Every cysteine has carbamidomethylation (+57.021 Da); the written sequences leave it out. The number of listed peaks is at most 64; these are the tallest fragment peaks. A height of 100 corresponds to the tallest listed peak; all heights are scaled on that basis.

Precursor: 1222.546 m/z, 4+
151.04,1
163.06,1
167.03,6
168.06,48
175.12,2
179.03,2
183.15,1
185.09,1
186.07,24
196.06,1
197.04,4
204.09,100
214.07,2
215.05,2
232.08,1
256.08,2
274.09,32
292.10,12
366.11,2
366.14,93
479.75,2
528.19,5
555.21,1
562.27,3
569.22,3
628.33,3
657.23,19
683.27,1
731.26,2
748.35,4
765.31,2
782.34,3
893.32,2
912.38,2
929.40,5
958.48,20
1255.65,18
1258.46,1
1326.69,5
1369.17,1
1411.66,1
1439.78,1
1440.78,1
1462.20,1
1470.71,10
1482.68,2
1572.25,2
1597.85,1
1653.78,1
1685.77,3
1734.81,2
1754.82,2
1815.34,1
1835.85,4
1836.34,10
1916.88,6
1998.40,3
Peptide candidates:
#1 NPNNDQVFPNGTLAPSIPIWGGSWR plus an N-glycan near 2150 Da; its composition is open - probable
Fragment ions:
* 168.06 = ox HexNAc-2H2O
* 175.12 = y1
* 185.09 = int. PS
* 186.07 = ox HexNAc-H2O
* 204.09 = ox HexNAc
* 366.14 = ox HexHexNAc
* 479.75 = y8^2
* 528.19 = ox Hex2HexNAc
* 555.21 = b5
* 562.27 = y5
* 628.33 = y11^2
* 683.27 = b6
* 748.35 = y6
* 765.31 = b7-NH3
* 782.34 = b7
* 912.38 = b8-NH3
* 929.40 = b8
* 958.48 = y8
* 1255.65 = y11
* 1326.69 = y12
* 1369.17 = Y0^2
* 1411.66 = b13
* 1439.78 = y13
* 1440.78 = y13+i
* 1470.71 = Y1^2
* 1482.68 = b14
* 1572.25 = Y2^2
* 1597.85 = y15
* 1815.34 = Y5^2

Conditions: Digest: trypsin. The fragmentation method was HCD.